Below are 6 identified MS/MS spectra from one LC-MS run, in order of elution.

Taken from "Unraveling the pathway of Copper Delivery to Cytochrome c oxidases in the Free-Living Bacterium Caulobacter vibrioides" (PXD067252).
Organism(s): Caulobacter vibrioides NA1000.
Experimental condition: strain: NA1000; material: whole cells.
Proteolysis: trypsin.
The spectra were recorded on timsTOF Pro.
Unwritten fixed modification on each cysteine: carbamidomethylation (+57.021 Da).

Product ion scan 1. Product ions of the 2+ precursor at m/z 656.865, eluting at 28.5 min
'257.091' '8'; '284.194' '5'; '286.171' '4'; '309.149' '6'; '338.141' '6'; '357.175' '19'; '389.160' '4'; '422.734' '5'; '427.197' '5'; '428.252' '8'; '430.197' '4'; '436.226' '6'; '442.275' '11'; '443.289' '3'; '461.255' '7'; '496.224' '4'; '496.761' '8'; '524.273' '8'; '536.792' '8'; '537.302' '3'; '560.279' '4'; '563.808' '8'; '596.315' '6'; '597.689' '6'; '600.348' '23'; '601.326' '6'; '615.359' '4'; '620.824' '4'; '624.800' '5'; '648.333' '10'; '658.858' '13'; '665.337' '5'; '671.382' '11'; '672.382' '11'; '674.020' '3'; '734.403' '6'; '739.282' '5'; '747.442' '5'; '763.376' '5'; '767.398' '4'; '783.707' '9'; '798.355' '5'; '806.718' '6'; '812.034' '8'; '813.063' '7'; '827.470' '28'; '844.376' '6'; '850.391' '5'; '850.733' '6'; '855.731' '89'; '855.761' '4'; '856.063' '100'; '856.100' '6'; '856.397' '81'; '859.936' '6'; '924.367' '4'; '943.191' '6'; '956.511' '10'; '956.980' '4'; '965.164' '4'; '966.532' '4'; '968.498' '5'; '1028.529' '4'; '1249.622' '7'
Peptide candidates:
* VSVAEGVASAPAVR (prob. 90%)
Measured neutral mass: 1311.715 Da
Assignments:
827.470 y9+
600.348 y6+
671.382 y7+
442.275 y4+
956.511 y10+
563.808 y12++
968.498 b11+
286.171 b3+

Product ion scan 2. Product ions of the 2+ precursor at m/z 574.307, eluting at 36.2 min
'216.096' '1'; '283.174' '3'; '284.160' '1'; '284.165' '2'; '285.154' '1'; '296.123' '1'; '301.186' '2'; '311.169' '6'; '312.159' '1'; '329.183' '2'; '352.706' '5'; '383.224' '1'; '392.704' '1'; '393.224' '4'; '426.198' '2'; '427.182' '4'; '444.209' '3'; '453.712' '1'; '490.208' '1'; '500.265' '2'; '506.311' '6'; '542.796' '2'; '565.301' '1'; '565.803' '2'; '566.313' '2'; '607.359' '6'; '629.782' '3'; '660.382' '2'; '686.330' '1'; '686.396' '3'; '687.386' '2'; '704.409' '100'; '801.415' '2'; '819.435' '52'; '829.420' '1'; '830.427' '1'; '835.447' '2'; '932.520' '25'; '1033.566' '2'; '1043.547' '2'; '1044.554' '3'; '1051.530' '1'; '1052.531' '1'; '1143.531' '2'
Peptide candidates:
* NTIDPTLAFR (prob. 99%)
Measured neutral mass: 1146.599 Da
Assignments:
704.409 y6+
819.435 y7+
932.520 y8+
506.311 y4+
311.169 b3-H2O+
607.359 y5+
352.706 y6++
393.224 y3+
427.182 b4-NH3+
444.209 b4+
686.396 y6-H2O+
1033.566 y9+
329.183 b3+
426.198 b4-H2O+
301.186 a3+
687.386 y6-NH3+
312.159 b3-NH3+
565.301 prec-H2O++
216.096 b2+

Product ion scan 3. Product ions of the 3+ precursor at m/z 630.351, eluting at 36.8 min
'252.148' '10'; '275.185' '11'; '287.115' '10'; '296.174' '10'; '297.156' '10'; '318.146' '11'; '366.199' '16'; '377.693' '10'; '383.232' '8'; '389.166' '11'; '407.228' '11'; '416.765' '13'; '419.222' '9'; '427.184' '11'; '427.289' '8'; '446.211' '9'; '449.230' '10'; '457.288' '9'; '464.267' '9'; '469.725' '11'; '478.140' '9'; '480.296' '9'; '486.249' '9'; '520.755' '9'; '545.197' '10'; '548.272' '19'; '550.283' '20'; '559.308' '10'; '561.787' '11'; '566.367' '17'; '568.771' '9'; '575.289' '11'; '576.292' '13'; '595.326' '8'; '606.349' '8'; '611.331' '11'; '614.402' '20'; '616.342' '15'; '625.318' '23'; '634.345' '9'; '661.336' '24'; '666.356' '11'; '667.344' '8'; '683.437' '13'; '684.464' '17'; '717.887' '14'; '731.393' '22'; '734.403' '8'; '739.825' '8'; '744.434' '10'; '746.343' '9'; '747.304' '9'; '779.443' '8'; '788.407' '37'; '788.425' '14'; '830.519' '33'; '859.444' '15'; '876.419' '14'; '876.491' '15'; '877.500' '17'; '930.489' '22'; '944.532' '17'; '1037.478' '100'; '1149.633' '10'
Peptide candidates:
* KQLLTVFEAAGPTSEVAK (prob. 90%)
Measured neutral mass: 1888.031 Da
Assignments:
788.407 y8+
830.519 b7+
930.489 y10+
731.393 y7+
566.367 b5-H2O+
366.199 y7++
859.444 y9+
616.342 y6-H2O+
683.437 b6+
297.156 internal AAGP
634.345 y6+
427.289 internal LLTV
Likely interfering peptide: LTAYHEGGHAIVALNVPLADPVHK, 4+, precursor 631.35. Ions: y4+ 480.296, y6+ 666.356, y7+ 779.443, y8+ 876.491, b10+ 1037.478

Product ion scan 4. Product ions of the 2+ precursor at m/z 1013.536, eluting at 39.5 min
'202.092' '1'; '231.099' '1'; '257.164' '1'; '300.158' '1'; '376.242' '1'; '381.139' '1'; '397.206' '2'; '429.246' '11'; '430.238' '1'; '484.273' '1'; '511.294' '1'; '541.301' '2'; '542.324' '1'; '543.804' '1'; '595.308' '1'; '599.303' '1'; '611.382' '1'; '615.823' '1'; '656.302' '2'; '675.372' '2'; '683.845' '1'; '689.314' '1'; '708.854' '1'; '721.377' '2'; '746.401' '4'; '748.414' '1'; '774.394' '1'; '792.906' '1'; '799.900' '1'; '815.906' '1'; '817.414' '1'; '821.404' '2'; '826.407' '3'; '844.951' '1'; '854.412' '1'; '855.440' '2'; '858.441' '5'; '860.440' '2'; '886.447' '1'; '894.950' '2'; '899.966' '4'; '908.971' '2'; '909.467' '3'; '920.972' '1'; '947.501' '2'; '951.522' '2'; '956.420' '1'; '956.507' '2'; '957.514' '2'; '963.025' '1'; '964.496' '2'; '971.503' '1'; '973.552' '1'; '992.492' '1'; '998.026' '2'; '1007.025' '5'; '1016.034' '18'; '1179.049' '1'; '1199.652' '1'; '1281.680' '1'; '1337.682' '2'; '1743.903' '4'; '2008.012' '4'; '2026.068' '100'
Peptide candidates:
* KSTSGTLAPMTYVFIPANK (prob. 90%)
Measured neutral mass: 2025.057 Da
Assignments:
2026.068 prec+
429.246 y4+
746.401 b8+
675.372 b7+
951.522 y8+
855.440 y16++
1337.682 b13+
300.158 b3-NH3+
542.324 y5+

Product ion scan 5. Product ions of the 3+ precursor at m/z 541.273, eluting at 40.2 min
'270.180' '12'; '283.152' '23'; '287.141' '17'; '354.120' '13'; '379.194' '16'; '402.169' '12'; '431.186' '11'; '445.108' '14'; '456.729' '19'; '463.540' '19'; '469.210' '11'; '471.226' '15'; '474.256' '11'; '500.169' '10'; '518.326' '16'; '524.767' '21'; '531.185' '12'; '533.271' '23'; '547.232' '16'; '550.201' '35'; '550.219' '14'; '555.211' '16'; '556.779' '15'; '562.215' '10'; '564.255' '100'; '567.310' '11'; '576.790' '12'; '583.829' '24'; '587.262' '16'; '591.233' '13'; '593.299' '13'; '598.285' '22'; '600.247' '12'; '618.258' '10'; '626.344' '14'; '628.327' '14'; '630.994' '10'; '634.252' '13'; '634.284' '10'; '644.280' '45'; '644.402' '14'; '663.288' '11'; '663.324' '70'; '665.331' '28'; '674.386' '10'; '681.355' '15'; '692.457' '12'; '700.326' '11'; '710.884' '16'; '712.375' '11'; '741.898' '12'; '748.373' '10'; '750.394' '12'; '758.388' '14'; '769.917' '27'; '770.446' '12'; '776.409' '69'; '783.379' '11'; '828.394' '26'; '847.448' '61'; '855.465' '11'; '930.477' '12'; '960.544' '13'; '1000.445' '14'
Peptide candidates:
* M[Oxidation]TGQDLLALVQTCR (prob. 90%)
Measured neutral mass: 1620.797 Da
Assignments:
564.255 y4+
663.324 y5+
776.409 y6+
847.448 y7+
644.280 b6-H2O+
828.394 b8-H2O+
598.285 b6-CH4SO+
547.232 y4-NH3+
531.185 b5-H2O+

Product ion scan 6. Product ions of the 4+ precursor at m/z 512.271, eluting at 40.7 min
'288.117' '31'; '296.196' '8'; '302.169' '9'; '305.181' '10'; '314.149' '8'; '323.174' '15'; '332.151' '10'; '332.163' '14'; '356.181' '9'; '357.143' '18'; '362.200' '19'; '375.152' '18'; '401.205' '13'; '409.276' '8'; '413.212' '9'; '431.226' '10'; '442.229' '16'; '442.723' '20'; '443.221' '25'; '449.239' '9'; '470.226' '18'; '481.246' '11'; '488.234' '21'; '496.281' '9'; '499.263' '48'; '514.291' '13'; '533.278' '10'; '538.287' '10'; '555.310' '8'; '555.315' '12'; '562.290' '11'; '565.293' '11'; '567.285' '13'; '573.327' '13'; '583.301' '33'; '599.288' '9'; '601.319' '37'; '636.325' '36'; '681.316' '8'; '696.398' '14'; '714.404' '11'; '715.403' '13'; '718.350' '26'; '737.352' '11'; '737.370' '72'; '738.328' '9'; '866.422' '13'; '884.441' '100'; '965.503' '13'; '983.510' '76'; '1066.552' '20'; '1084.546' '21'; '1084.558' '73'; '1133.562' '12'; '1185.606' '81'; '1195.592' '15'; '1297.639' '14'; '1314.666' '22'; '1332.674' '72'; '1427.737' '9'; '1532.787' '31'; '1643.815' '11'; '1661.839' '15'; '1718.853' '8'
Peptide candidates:
* LITGESLFTTVFTHHGTGK (prob. 99%)
Measured neutral mass: 2045.055 Da
Assignments:
884.441 y8+
1185.606 y11+
983.510 y9+
1084.558 y10+
737.370 y7+
1332.674 y12+
499.263 y5+
601.319 b6+
636.325 y6+
583.301 b6-H2O+
1532.787 y14+
288.117 internal TGE
1314.666 y12-H2O+
442.723 y8++
1066.552 y10-H2O+
362.200 y4+
375.152 internal TGES
1661.839 y15+
696.398 b7-H2O+
866.422 y8-H2O+
514.291 b5+
573.327 a6+
401.205 internal ITGE
965.503 y9-H2O+
562.290 b15+++
481.246 y5-H2O+
1643.815 y15-H2O+
714.404 b7+
305.181 y3+
496.281 b5-H2O+
449.239 internal SLFT
1427.737 y13-H2O+
302.169 internal TTV
1718.853 y16+